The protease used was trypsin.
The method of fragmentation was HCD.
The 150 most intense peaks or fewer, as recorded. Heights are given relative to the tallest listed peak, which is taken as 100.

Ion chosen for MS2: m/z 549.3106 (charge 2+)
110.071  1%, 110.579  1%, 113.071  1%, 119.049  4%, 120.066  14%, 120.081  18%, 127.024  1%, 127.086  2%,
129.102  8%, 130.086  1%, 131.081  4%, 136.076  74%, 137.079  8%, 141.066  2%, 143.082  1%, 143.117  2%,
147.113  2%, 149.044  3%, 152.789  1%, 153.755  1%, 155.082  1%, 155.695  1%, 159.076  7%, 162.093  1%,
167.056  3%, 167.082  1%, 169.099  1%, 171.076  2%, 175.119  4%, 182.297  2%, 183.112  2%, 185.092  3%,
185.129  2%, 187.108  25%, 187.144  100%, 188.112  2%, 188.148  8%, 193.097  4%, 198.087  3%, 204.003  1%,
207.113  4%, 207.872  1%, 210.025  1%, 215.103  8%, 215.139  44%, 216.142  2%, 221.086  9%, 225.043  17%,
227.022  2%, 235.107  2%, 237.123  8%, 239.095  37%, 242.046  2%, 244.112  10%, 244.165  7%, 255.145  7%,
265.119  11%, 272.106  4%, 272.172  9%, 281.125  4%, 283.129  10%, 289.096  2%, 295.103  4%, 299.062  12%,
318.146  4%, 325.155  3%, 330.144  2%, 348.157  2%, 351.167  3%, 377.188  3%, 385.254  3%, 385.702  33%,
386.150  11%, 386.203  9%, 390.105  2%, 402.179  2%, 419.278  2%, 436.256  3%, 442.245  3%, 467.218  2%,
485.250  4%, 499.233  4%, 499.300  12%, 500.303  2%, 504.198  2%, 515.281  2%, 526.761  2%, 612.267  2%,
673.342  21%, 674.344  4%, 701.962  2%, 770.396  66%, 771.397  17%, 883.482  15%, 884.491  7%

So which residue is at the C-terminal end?
Arginine, i.e. R.

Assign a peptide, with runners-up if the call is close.
1) TILPC[+71.0371]NLPR (90%)

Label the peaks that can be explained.
175.12	y1
272.17	y2
385.25	y3
499.30	y4
673.34	y5
770.40	y6
385.70	y6²⁺
883.48	y7
442.25	y7²⁺
215.14	b2
255.15	y2-NH3
377.19	y6-NH3²⁺
187.14	a2
244.11	internal-PC[+71.0371]-CO
272.11	internal-PC[+71.0371]
289.10	internal-C[+71.0371]N
386.15	internal-PC[+71.0371]N
402.18	internal-C[+71.0371]NL
499.23	internal-LPC[+71.0371]N
188.15	a2 iso1
216.14	b2 iso1
386.20	y6²⁺ iso1
500.30	y4 iso1
674.34	y5 iso1
771.40	y6 iso1
884.49	y7 iso1

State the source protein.
Porphobilinogen deaminase, chloroplastic (HEMC, Q43316), residues 166 to 174 (not unique: other genes encoding it, 1).

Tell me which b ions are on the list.
b2.

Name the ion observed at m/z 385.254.
m/z 385.254 represents y3, namely the last 3 residues (LPR), charge 1+.